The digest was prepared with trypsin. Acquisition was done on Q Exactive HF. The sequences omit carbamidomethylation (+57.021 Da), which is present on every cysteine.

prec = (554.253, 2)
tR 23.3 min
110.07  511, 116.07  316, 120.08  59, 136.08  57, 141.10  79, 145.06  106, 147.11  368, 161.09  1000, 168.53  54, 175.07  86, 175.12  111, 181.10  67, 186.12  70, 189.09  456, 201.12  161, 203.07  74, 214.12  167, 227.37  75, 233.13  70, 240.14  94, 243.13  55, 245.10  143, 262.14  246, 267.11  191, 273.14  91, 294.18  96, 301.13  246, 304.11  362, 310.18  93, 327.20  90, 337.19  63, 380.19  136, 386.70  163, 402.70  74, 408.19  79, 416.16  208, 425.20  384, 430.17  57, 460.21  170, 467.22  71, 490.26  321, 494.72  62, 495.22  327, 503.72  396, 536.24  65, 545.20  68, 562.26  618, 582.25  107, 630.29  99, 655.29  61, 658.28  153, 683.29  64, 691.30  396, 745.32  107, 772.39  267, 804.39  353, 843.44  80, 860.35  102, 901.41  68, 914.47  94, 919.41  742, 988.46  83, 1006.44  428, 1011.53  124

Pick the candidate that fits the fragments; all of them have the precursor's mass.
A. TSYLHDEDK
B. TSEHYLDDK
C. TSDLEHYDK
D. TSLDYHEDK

It is C, TSDLEHYDK. Series b and y, matched ions: 7 for A, 8 for B, 14 for C and 8 for D.

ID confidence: 99%
Interpreted peaks: 110.07: imm. H, 136.08: imm. Y, 147.11: y(1), 161.09: a(2), 175.07: SD-28 internal, 189.09: b(2), 203.07: SD internal, 243.13: LE internal, 262.14: y(2), 267.11: EH internal, 273.14: HY-28 internal, 301.13: HY internal, 304.11: b(3), 380.19: LEH internal, 402.70: y(6)^2, 416.16: HYD internal, 425.20: y(3), 430.17: EHY internal, 460.21: y(7)^2, 494.72: y(8)-18^2, 495.22: DLEH internal, 503.72: y(8)^2, 545.20: EHYD internal, 562.26: y(4), 683.29: b(6), 691.30: y(5), 804.39: y(6), 901.41: y(7)-18, 919.41: y(7), 1006.44: y(8)